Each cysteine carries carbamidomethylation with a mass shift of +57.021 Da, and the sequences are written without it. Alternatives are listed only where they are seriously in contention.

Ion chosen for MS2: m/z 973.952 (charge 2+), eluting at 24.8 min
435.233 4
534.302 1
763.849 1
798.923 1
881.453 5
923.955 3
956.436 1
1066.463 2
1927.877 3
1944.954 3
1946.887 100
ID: SLGYGSGFCHPSYVPYR (confidence 0.90)
Modified residues: only the fixed ones; Theoretical neutral mass: 1945.8781 Da; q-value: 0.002; Observed mass: 1945.889 Da; Peptide ends: one end was not made by the enzyme; Residues the ladder does not order: S1-Y4, G5-H10, P11-Y13, P15-R17
Annotation:
435.233 4 y3+
534.302 1 y4+
763.849 1 y13++
798.923 1 none
881.453 5 y7+
923.955 3 none
956.436 1 none
1066.463 2 none
1927.877 3 none
1944.954 3 none
1946.887 100 parent+

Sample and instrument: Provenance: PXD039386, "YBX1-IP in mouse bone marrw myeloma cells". The sample was prepared from Mus musculus. Conditions of this sample: material: bone marrow myeloma cells; treatment: immunoprecipitation with anti-YBX1 antibody; extract: YBX1 immunoprecipitate, in-gel trypsin digest. Digestion was done with trypsin. Acquisition details: instrument Q Exactive HF, fragmentation CID.